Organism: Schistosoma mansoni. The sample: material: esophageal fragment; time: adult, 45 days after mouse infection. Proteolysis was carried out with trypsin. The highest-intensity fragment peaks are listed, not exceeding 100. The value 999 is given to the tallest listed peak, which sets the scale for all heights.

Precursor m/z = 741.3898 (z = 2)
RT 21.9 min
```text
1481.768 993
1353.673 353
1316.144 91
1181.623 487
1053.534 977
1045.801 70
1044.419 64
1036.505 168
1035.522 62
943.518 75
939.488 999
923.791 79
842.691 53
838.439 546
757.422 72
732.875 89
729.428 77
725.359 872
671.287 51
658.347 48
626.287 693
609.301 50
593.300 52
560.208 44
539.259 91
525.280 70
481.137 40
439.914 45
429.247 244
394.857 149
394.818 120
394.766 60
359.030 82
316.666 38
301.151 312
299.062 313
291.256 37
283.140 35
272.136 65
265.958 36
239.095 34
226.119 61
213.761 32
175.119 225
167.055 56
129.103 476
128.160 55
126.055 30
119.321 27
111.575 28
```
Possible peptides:
#1 KGDKNTIVSSYNR | 0.99
PTMs: none
Chemical formula: C62H104N20O22
Precursor mass error: +1.1 ppm
Bonds covered: 9 of 12
Protein: Aconitate hydratase, mitochondrial (A0A3Q0KGR3)
Species: Schistosoma mansoni
Precursor neutral mass: 1480.765 Da
Labelled peaks: y1 = 175.119 | y2-NH3 = 272.136 | b3-H2O = 283.140 | b3 = 301.151 | b4 = 429.247 | b5-H2O = 525.280 | y4 = 539.259 | y5 = 626.287 | y6 = 725.359 | a7 = 729.428 | precursor-NH3++ = 732.875 | b7 = 757.422 | y7 = 838.439 | y8 = 939.488 | b9 = 943.518 | y9-H2O = 1035.522 | y9-NH3 = 1036.505 | y9 = 1053.534 | y10 = 1181.623 | y12 = 1353.673 | precursor = 1481.768